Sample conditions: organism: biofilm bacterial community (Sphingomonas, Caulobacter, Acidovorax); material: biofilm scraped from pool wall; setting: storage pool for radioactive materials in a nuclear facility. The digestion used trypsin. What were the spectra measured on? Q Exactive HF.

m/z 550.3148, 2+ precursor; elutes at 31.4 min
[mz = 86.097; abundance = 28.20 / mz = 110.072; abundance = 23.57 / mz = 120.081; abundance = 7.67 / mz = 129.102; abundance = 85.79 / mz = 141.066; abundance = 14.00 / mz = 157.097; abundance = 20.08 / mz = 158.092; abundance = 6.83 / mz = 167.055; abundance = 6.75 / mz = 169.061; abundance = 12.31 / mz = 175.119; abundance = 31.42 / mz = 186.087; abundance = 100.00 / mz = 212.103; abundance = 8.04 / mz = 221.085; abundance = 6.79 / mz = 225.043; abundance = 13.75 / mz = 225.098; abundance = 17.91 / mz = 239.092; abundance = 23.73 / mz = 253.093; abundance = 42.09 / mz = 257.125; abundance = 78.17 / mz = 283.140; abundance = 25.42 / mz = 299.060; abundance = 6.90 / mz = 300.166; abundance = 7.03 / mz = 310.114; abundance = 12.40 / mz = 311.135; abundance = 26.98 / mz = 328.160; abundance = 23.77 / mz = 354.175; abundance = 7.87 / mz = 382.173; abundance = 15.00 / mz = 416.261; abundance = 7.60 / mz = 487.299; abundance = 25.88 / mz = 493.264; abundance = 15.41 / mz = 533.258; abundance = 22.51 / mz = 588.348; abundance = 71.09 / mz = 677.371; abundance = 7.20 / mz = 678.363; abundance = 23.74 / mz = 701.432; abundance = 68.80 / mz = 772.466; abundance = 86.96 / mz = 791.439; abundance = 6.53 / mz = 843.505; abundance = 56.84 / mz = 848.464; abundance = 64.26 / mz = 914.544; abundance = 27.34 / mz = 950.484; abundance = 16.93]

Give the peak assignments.
* 175.119 = y1 +R
* 416.261 = y4 +AGI
* 487.299 = y5 +A
* 588.348 = y6 +T
* 701.432 = y7 +L
* 772.466 = y8 +A
* 843.505 = y9 +A
* 914.544 = y10 +A
* 186.087 = b2 +AN
* 257.125 = b3 +A
* 328.160 = b4 +A
* 169.061 = b2-17
* 311.135 = b4-17
* 382.173 = b5-17
* 158.092 = a2
* 300.166 = a4
* 86.097 = immonium L/I

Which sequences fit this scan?
#1 ANAAALTAAGIR | 99%